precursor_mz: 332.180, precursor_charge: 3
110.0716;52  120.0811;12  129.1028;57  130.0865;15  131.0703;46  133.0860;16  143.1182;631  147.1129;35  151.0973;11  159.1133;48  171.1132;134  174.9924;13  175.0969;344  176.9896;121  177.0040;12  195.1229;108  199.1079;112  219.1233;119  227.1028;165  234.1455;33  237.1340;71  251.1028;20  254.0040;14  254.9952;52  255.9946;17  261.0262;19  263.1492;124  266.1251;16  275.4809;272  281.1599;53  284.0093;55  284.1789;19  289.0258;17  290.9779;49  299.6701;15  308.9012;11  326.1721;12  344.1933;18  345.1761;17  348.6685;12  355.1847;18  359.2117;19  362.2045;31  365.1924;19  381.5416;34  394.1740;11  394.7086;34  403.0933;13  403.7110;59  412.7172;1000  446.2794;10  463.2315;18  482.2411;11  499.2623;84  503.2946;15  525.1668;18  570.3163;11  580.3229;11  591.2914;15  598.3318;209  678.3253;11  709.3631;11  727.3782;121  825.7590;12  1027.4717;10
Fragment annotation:
Imm-H	110.07
y1-H2O	129.10
y1-NH3	130.09
a2	143.12
y1	147.11
b2	171.11
int(PE-CO)	199.11
int(PE)	227.10
y2	234.15
int(VH)	237.13
int(HQ)	266.13
y7³⁺	275.48
y5²⁺	299.67
int(PEV)	326.17
y3-H2O	344.19
y3-NH3	345.18
y6-H2O²⁺	355.18
y3	362.20
int(VHQ)	365.19
y7-H2O²⁺	403.71
y7²⁺	412.72
int(PEVH)	463.23
y4-NH3	482.24
y4	499.26
y5-H2O	580.32
int(PEVHQ)	591.29
y5	598.33
int(PEVHQS)	678.33
y6-H2O	709.36
y6	727.38
Leading candidate: GLPEVHQSK
Confidence in the match: strong, 90%
Elemental formula: C43H71N13O14 | From protein: Ubinuclein-1 (UBN1, Q9NPG3) | Location: 772-780 | Protein's organism: Homo sapiens | Precursor neutral mass: 993.518 Da | Residues whose order the peaks leave open: G1-L2

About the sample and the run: The sample is from Homo sapiens. The digestion used trypsin. Fragmentation was carried out by HCD.